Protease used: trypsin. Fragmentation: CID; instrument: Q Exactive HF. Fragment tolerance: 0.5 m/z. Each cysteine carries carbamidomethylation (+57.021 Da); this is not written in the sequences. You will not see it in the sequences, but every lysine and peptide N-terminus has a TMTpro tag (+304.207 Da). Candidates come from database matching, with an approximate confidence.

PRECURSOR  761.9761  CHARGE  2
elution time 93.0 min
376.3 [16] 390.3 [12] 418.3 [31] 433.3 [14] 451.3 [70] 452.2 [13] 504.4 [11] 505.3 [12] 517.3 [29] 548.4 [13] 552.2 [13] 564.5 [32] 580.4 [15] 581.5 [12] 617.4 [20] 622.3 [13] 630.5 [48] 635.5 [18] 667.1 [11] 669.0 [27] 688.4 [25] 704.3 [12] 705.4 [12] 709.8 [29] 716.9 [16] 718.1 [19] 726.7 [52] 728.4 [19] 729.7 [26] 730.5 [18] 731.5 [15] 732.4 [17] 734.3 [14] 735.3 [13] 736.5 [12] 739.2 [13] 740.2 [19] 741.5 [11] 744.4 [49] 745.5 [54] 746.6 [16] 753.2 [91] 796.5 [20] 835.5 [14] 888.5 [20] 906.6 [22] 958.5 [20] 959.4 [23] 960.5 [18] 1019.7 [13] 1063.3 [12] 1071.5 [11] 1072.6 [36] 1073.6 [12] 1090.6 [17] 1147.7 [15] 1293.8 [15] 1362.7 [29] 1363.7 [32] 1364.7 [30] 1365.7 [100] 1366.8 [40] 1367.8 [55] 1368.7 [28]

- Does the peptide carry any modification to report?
  No, there is none to report.

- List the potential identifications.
    AQLAAEALK [very strong, 99%]

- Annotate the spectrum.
  y1 at 451.3, y2 at 564.5, y3 at 635.5, y5 at 835.5, y5 2+ at 418.3, y6 at 906.6, y7 at 1019.7, y8 at 1147.7, b1 at 376.3, b2 at 504.4, b3 at 617.4, b4 at 688.4, b6 at 888.5, b7 at 959.4, b8 at 1072.6, y1-H2O at 433.3, b5-H2O at 741.5, parent-H2O 2+ at 753.2, y1 13C at 452.2, b7 13C at 960.5, b8 13C at 1073.6

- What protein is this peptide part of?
  Protein FAM193B (FAM193B, Q96PV7), residues 510 to 518.

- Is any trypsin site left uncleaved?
  Zero missed sites.

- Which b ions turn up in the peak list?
  b1, b2, b3, b4, b6, b7 and b8.

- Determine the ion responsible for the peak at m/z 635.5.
  m/z: 635.5 | Ion: y3 | Description: the last 3 residues (ALK), charge 1+